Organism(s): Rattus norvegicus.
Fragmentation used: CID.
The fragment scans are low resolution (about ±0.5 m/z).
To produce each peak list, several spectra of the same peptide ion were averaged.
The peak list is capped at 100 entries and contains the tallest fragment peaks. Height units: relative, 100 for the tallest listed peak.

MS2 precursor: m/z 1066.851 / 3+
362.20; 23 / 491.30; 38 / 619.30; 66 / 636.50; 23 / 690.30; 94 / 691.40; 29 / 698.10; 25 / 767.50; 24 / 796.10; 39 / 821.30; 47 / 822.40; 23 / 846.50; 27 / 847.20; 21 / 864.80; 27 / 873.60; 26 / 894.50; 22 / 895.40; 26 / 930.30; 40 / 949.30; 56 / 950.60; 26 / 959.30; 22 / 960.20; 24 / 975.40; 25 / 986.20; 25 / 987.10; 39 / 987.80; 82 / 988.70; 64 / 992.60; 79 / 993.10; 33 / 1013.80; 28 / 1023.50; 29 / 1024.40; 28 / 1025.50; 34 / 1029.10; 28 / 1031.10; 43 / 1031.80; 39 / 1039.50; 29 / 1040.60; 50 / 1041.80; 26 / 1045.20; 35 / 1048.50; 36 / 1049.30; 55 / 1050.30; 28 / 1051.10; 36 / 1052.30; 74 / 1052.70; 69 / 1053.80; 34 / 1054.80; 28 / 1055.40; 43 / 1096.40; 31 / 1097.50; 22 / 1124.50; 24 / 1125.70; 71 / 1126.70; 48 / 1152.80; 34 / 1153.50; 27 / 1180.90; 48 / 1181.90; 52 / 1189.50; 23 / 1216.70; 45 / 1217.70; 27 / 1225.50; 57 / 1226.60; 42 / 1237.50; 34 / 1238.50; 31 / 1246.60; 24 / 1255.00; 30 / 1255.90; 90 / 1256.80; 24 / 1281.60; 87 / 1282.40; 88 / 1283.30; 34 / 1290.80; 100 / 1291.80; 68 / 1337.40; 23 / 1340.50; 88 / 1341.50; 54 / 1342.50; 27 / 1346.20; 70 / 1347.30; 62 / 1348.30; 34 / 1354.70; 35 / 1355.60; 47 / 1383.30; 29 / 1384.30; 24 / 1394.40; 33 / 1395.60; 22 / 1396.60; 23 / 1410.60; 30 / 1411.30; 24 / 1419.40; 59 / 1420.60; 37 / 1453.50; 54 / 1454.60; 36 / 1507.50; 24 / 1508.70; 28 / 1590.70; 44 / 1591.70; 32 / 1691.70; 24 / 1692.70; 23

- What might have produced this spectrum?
  Q(-17.03)LHEQAMQFGQLLTHLDTTQQMMASSLK
Probability: 99%

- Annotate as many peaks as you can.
  636.50 y(6)+; 767.50 y(7)+; 895.40 y(8)+; 1124.50 y(10)+; 1225.50 y(11)+; 1340.50 y(12)+; 1453.50 y(13)+; 1590.70 y(14)+; 796.10 y(14)++; 1691.70 y(15)+; 846.50 y(15)++; 959.30 y(17)++; 1052.30 y(19)++; 1125.70 y(20)++; 1189.50 y(21)++; 1255.00 y(22)++; 1290.80 y(23)++; 1354.70 y(24)++; 1419.40 y(25)++; 362.20 b(3)+; 491.30 b(4)+; 619.30 b(5)+; 690.30 b(6)+; 821.30 b(7)+; 949.30 b(8)+; 1096.40 b(9)+; 1153.50 b(10)+; 1394.40 b(12)+; 698.10 b(12)++; 1507.50 b(13)+; 873.60 b(15)++; 930.30 b(16)++; 987.80 b(17)++; 1152.80 b(20)++; 1216.70 b(21)++; 1282.40 b(22)++; 1383.30 b(24)++; 950.60 y(17)-H2O++; 1029.10 b(18)-H2O++; 1023.50 y(9)+ or y(18)++; 691.40 b(6)+ isotope; 822.40 b(7)+ isotope; 1097.50 b(9)+ isotope; 1226.60 y(11)+ isotope; 1341.50 y(12)+ isotope; 1395.60 b(12)+ isotope; 1454.60 y(13)+ isotope; 1508.70 b(13)+ isotope; 1591.70 y(14)+ isotope; 1692.70 y(15)+ isotope